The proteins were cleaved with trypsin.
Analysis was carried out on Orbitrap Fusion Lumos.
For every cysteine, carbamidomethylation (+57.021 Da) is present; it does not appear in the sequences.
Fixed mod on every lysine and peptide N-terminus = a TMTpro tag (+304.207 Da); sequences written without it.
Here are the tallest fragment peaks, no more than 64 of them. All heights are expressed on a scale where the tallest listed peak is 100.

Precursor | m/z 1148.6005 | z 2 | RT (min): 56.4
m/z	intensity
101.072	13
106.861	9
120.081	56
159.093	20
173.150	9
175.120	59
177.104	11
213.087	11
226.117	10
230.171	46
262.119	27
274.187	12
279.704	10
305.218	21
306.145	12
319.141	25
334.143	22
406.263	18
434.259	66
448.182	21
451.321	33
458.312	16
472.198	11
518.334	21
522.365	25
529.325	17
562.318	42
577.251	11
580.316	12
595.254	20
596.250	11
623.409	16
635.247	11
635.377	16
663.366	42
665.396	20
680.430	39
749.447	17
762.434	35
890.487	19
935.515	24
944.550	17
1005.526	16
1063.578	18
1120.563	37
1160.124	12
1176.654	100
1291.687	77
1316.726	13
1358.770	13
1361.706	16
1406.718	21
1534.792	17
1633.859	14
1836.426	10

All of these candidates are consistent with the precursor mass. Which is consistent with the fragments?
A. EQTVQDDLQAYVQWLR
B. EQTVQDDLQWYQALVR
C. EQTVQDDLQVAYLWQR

Option B. For the b and y ions, the match counts are 16 for A, 18 for B and 16 for C.

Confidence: secure
Ion assignments: 1176.654 -> y9; 1291.687 -> y10; 434.259 -> b1; 175.120 -> y1; 562.318 -> b2; 663.366 -> b3; 1120.563 -> b7; 762.434 -> b4; 935.515 -> y7; 1406.718 -> y11; 305.218 -> cleaved tag; 159.093 -> imm. W; 890.487 -> b5; 406.263 -> a1; 1063.578 -> y8; 1534.792 -> y12; 749.447 -> y6; 635.377 -> a3; 458.312 -> y4; 1005.526 -> b6; 1361.706 -> b9; 1633.859 -> y13; 101.072 -> imm. Q; 274.187 -> y2; 580.316 -> y9-NH3++